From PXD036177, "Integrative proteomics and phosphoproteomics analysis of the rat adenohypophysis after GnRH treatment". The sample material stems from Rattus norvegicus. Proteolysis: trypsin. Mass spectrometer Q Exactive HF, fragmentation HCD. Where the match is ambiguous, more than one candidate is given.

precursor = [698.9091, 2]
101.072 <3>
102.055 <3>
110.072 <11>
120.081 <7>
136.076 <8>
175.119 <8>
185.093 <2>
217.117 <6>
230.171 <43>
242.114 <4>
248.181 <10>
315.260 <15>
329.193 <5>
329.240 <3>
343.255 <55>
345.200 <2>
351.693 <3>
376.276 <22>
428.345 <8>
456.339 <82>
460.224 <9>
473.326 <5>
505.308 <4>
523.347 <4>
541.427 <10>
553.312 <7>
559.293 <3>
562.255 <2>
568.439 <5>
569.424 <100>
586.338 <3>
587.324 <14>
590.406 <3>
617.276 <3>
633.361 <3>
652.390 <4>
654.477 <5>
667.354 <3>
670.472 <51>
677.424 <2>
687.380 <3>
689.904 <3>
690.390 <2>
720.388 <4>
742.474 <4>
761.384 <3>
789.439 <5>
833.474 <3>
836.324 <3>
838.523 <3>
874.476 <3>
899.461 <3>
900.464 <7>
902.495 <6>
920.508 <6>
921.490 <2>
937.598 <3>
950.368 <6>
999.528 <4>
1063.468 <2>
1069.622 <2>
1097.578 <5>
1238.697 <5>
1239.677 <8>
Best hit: [+229.1629]-DDVTTIFK[+229.1629]
Certainty: 90%
Mods: a TMT 6/10/11-plex tag on the N-terminus and a TMT 6/10/11-plex tag on K8; Calculated monoisotopic mass: 1395.8015 Da; Precursor error: +1.5 ppm; Backbone bonds with an ion: 6 of 7; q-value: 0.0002; Protein: Hamartin (Tsc1, Q9Z136); Neutral mass: 1395.804 Da; Residues whose order the peaks leave open: none
Assigned peaks: 120.081 -> imm(F), 230.171 -> tag ion, 345.200 -> b1, 376.276 -> y1, 460.224 -> b2, 523.347 -> y2, 559.293 -> b3, 689.904 -> precursor-H2O 2+, 690.390 -> precursor-NH3 2+, 761.384 -> b5, 838.523 -> y5, 874.476 -> b6, 937.598 -> y6